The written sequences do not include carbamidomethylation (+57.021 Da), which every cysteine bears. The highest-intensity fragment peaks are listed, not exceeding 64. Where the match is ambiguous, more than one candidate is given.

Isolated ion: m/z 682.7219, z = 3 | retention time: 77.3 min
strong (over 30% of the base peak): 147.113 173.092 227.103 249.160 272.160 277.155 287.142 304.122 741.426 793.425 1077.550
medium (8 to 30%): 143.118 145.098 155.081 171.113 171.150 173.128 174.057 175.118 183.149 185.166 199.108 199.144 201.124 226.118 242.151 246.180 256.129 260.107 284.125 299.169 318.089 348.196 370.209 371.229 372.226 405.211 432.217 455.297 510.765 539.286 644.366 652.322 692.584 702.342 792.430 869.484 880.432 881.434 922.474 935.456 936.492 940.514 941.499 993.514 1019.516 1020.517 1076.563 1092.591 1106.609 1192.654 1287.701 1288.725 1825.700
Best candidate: YLAGLGALPLHAQPLVGAER (very strong)
Elemental formula: C94H152N26O25 | Calculated mass: 2045.1422 Da | Mass error: +0.8 ppm | Backbone bonds with an ion: 11 of 19 | Source protein: Histone deacetylase (HDAC4, A0A3Q1LWE9) | Species: Bos taurus | Precursor neutral mass: 2045.144 Da
Fragment assignments: 175.118 [y1], 242.151 [LAG internal], 249.160 [a2], 277.155 [b2], 299.169 [AGLG internal], 348.196 [b3], 405.211 [b4], 432.217 [y4], 539.286 [y10++], 644.366 [y6], 741.426 [y7], 869.484 [y8], 940.514 [y9], 1106.609 [b11], 1287.701 [y12], 1288.725 [b13-NH3]
Probable co-eluting peptide: TAVVIDLGEAFTK, 2+, precursor 682.38. Ions: 147.113 [y1], 173.092 [b2], 272.160 [b3], 371.229 [b4], 652.322 [y6], 880.432 [y8], 993.514 [y9], 1092.591 [y10]

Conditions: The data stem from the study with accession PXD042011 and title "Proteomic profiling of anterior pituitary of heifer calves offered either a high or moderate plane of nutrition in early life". Sample species: Bos taurus. Recorded for this sample: material: anterior pituitary; time: 21 weeks of age. The proteins had been digested by trypsin. Measured on Q Exactive HF (HCD).